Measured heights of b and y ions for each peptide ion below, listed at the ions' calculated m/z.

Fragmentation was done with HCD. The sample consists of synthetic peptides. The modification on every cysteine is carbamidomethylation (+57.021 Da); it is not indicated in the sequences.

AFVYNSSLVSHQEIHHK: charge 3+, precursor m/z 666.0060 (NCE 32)
147.113|6 y(1)
219.113|100 b(2)
284.172|30 y(2)
318.181|20 b(3)
421.231|17 y(3)
464.741|3 y(7)^2
508.257|9 y(8)^2
534.315|8 y(4)
557.791|7 y(9)^2
595.287|2 b(5)
614.333|8 y(10)^2
657.849|15 y(11)^2
663.357|8 y(5)
701.365|29 y(12)^2
758.387|55 y(13)^2
791.416|11 y(6)
839.918|94 y(14)^2
889.453|48 y(15)^2
928.475|16 y(7)
962.987|3 y(16)^2
1015.507|41 y(8)
1114.575|21 y(9)
1227.659|6 y(10)
1314.691|4 y(11)
1401.723|5 y(12)

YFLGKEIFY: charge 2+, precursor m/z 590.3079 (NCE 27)
182.081|79 y(1)
311.139|100 b(2)
329.150|43 y(2)
369.695|1 b(6)^2
378.700|1 y(6)^2
424.223|6 b(3)
426.237|1 b(7)^2
435.242|2 y(7)^2
442.234|1 y(3)
481.245|1 b(4)
499.771|1 b(8)^2
508.776|1 y(8)^2
571.276|1 y(4)
609.340|2 b(5)
699.371|3 y(5)
738.382|9 b(6)
756.393|25 y(6)
851.466|23 b(7)
869.477|47 y(7)
998.535|14 b(8)
1016.545|7 y(8)

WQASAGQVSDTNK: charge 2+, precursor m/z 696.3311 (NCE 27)
147.113|2 y(1)
261.156|3 y(2)
315.145|51 b(2)
362.203|6 y(3)
386.182|18 b(3)
473.214|4 b(4)
477.230|4 y(4)
503.744|1 y(10)^2
539.262|1 y(11)^2
544.251|2 b(5)
564.262|18 y(5)
601.273|1 b(6)
603.291|3 y(12)^2
663.331|12 y(6)
729.331|2 b(7)
791.389|4 y(7)
828.400|2 b(8)
848.411|30 y(8)
919.448|16 y(9)
1006.480|36 y(10)
1030.459|1 b(10)
1077.517|100 y(11)
1205.576|5 y(12)

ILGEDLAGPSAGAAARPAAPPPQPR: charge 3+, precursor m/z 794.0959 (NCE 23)
175.119|6 y(1)
227.175|14 b(2)
284.197|4 b(3)
413.239|7 b(4)
528.266|13 b(5)
641.350|8 b(6)
678.878|8 y(14)^2
691.389|2 y(6)
712.388|14 b(7)
714.397|3 y(15)^2
725.886|2 b(16)^2
806.439|43 y(17)^2
834.950|100 y(18)^2
870.469|67 y(19)^2
927.011|18 y(20)^2
984.524|29 y(21)^2
1049.045|3 y(22)^2
1077.556|27 y(23)^2

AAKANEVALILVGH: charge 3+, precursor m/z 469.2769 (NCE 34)
143.081|4 b(2)
156.077|65 y(1)
213.098|100 y(2)
269.671|2 y(5)^2
271.176|4 b(3)
293.153|10 b(6)^2
312.167|56 y(3)
342.214|8 b(4)
342.687|5 b(7)^2
378.206|3 b(8)^2
425.251|56 y(4)
456.257|8 b(5)
538.335|31 y(5)
585.299|64 b(6)
651.419|11 y(6)
684.367|18 b(7)
722.456|11 y(7)
755.405|25 b(8)
868.489|10 b(9)
981.573|1 b(10)

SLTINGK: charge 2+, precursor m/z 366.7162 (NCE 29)
147.113|29 y(1)
201.123|32 b(2)
204.134|29 y(2)
318.177|86 y(3)
431.261|25 y(4)
532.309|100 y(5)

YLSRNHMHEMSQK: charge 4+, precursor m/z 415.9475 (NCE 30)
147.113|32 y(1)
275.171|5 y(2)
277.155|5 b(2)
362.203|23 y(3)
380.176|30 y(6)^2
386.198|3 b(6)^2
390.182|2 b(9)^3
433.201|4 y(10)^3
445.697|10 y(7)^2
451.719|3 b(7)^2
462.212|78 y(11)^3
462.873|26 b(11)^3
493.244|23 y(4)
499.906|100 y(12)^3
514.226|2 y(8)^2
520.248|12 b(8)^2
584.769|17 b(9)^2
622.286|25 y(5)
634.331|2 b(5)
650.290|4 b(10)^2
692.814|4 y(11)^2
693.806|2 b(11)^2
759.345|25 y(6)
771.390|6 b(6)
890.386|2 y(7)
902.430|9 b(7)

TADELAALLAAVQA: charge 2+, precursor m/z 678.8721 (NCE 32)
173.092|31 b(2)
218.114|100 y(2)
288.119|27 b(3)
317.182|26 y(3)
417.162|20 b(4)
459.256|11 y(5)
530.246|12 b(5)
572.340|8 y(6)
601.283|20 b(6)
672.320|49 b(7)
785.404|85 b(8)
898.488|44 b(9)
969.525|35 b(10)
1040.562|9 b(11)

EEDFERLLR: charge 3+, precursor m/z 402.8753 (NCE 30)
175.119|15 y(1)
259.092|1 b(2)
279.198|21 y(4)^2
288.203|6 y(2)
343.719|37 y(5)^2
401.287|9 y(3)
417.253|74 y(6)^2
474.767|100 y(7)^2
539.288|16 y(8)^2

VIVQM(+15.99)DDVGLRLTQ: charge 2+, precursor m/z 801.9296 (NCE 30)
147.076|30 y(1)
213.160|100 b(2)
248.124|18 y(2)
312.228|17 b(3)
361.208|4 y(3)
440.287|7 b(4)
517.309|29 y(4)
582.290|3 y(10)^2
587.322|4 b(5)
621.829|4 b(11)^2
630.393|10 y(5)
646.319|20 y(11)^2
687.415|70 y(6)
695.853|12 y(12)^2
702.349|2 b(6)
728.895|2 b(13)^2
752.395|2 y(13)^2
786.483|27 y(7)
817.376|5 b(7)
901.510|19 y(8)
916.444|2 b(8)
1016.537|35 y(9)
1163.573|43 y(10)
1242.651|4 b(11)
1291.631|26 y(11)
1355.735|4 b(12)
1390.699|21 y(12)
1456.783|2 b(13)
1503.784|1 y(13)